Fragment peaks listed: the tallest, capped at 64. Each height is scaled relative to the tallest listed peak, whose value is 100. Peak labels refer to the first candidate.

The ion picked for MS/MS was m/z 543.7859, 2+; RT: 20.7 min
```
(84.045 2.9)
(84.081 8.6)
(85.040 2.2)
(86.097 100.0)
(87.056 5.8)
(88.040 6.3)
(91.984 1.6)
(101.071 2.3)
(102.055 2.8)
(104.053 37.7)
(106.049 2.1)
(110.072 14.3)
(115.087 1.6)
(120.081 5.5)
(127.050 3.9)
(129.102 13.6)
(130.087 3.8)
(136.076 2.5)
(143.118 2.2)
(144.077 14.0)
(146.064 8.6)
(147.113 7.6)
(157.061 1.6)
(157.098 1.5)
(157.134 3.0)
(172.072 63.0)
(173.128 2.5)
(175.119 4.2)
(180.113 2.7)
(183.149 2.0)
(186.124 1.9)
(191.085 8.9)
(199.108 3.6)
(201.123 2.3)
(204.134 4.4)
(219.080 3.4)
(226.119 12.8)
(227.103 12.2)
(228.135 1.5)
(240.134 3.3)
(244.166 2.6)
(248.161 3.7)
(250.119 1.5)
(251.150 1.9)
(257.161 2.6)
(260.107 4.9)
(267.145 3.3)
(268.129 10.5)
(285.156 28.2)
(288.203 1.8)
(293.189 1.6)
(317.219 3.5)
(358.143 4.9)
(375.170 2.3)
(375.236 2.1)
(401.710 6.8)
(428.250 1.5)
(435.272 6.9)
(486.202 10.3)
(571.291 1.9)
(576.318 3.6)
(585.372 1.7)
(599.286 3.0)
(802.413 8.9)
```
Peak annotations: 147.11 y1 +K, 204.13 y2 +G, 317.22 y3 +I, 576.32 y5 +MQ, 802.41 y7 +PE, 401.71 y7++, 172.07 b2 +NG, 285.16 b3 +I, 129.10 y1-H2O, 130.09 y1-NH3, 186.12 y2-H2O, 428.25 y4-NH3, 267.15 b3-H2O, 268.13 b3-NH3, 87.06 a1, 144.08 a2, 257.16 a3, 199.11 int PE-CO, 227.10 int PE, 260.11 int MQ, 358.14 int PEM, 486.20 int PEMQ, 599.29 int PEMQI, 84.05 immonium E-H2O, 84.08 immonium K-NH3, 86.10 immonium L/I, 101.07 immonium Q, 102.06 immonium E, 104.05 immonium M
What it could be:
  NGIPEMQIGK (0.65)
  NGLPEMQIGK (0.35)
Leucine and isoleucine cannot be told apart here.
Neutral mass: 1085.557 Da

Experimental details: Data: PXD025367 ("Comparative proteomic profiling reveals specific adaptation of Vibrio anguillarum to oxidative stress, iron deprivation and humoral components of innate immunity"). Sample details: organism: Vibrio anguillarum. The protease here was trypsin. Data were collected with HCD fragmentation on Q Exactive.